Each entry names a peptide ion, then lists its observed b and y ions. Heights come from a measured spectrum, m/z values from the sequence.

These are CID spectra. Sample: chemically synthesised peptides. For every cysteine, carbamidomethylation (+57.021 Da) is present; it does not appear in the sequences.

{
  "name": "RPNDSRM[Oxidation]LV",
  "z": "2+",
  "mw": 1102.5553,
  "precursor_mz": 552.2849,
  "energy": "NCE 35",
  "msms": [[231.1703, 1, "y2"], [254.1611, 5, "b2"], [311.1731, 1, "y5++"], [363.6857, 6, "b6++"], [368.2041, 1, "b3"], [378.2057, 1, "y3"], [437.2034, 7, "b7++"], [474.2344, 2, "y8++"], [483.2310, 100, "b4"], [493.7455, 15, "b8++"], [534.3068, 6, "y4"], [570.2631, 1, "b5"], [621.3389, 69, "y5"], [726.3641, 2, "b6"], [736.3658, 1, "y6"], [850.4088, 2, "y7"], [947.4615, 5, "y8"], [986.4836, 1, "b8"]]
}

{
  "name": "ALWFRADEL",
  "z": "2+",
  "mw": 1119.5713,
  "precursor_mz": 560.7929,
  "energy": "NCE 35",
  "msms": [[185.1284, 7, "b2"], [261.1445, 5, "y2"], [302.1585, 1, "y5++"], [371.2078, 9, "b3"], [373.2108, 1, "b6++"], [376.1714, 3, "y3"], [430.7243, 6, "b7++"], [447.2086, 51, "y4"], [468.7323, 100, "y7++"], [495.2456, 86, "b8++"], [518.2762, 6, "b4"], [525.2744, 5, "y8++"], [603.3097, 11, "y5"], [674.3773, 8, "b5"], [745.4144, 6, "b6"], [750.3781, 25, "y6"], [860.4413, 14, "b7"], [936.4574, 41, "y7"], [989.4839, 27, "b8"], [1049.5415, 1, "y8"]]
}

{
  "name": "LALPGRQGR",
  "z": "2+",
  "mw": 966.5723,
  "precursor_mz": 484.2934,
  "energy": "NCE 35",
  "msms": [[175.1190, 6, "y1"], [185.1284, 31, "b2"], [232.1404, 2, "y2"], [258.6537, 2, "y4++"], [287.1644, 2, "y5++"], [298.2125, 8, "b3"], [335.6908, 100, "y6++"], [360.1990, 13, "y3"], [392.2328, 45, "y7++"], [395.2653, 1, "b4"], [397.2376, 2, "b8++"], [427.7514, 23, "y8++"], [452.2867, 6, "b5"], [516.3001, 2, "y4"], [573.3216, 6, "y5"], [608.3879, 7, "b6"], [670.3743, 54, "y6"], [736.4464, 3, "b7"], [783.4584, 4, "y7"], [793.4679, 16, "b8"], [854.4955, 1, "y8"]]
}

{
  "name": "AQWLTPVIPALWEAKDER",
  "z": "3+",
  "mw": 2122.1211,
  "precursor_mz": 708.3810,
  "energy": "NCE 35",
  "msms": [[200.1030, 1, "b2"], [210.0979, 1, "y3++"], [274.1454, 1, "y4++"], [304.1616, 2, "y2"], [374.1852, 1, "y6++"], [386.1823, 9, "b3"], [419.1885, 1, "y3"], [467.2249, 1, "y7++"], [499.2664, 6, "b4"], [547.2834, 1, "y4"], [559.2855, 1, "y9++"], [600.3140, 8, "b5"], [607.8118, 1, "y10++"], [618.3206, 1, "y5"], [664.3539, 1, "y11++"], [697.3668, 4, "b6"], [713.8881, 1, "y12++"], [747.3632, 1, "y6"], [762.4145, 51, "y13++"], [796.4352, 1, "b7"], [812.9383, 47, "y14++"], [852.9772, 1, "b15++"], [869.4803, 37, "y15++"], [909.5193, 1, "b8"], [910.4907, 1, "b16++"], [962.5200, 100, "y16++"], [975.0120, 1, "b17++"], [1006.5720, 1, "b9"], [1046.5265, 1, "y8"], [1117.5636, 1, "y9"], [1190.6932, 1, "b11"], [1214.6165, 1, "y10"], [1327.7004, 1, "y11"], [1376.7725, 1, "b12"], [1426.7689, 1, "y12"], [1505.8151, 1, "b13"], [1523.8217, 1, "y13"], [1624.8694, 1, "y14"]]
}

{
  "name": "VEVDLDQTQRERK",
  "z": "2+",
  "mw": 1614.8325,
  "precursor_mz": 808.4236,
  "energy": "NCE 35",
  "msms": [[229.1183, 2, "b2"], [303.2139, 6, "y2"], [328.1867, 3, "b3"], [409.2356, 43, "y6++"], [432.2565, 3, "y3"], [443.2137, 8, "b4"], [473.2649, 62, "y7++"], [530.7783, 12, "y8++"], [556.2977, 3, "b5"], [587.3204, 73, "y9++"], [592.7990, 1, "b10++"], [644.8339, 9, "y10++"], [657.3203, 1, "b11++"], [671.3246, 11, "b6"], [694.3680, 64, "y11++"], [716.4162, 2, "y5"], [735.3708, 64, "b12++"], [758.8893, 4, "y12++"], [799.3832, 100, "b7"], [817.4639, 7, "y6"], [900.4309, 1, "b8"], [945.5225, 14, "y7"], [1028.4895, 2, "b9"], [1060.5494, 1, "y8"], [1173.6334, 1, "y9"], [1184.5906, 5, "b10"], [1288.6604, 1, "y10"], [1313.6332, 18, "b11"], [1387.7288, 1, "y11"], [1516.7714, 1, "y12"]]
}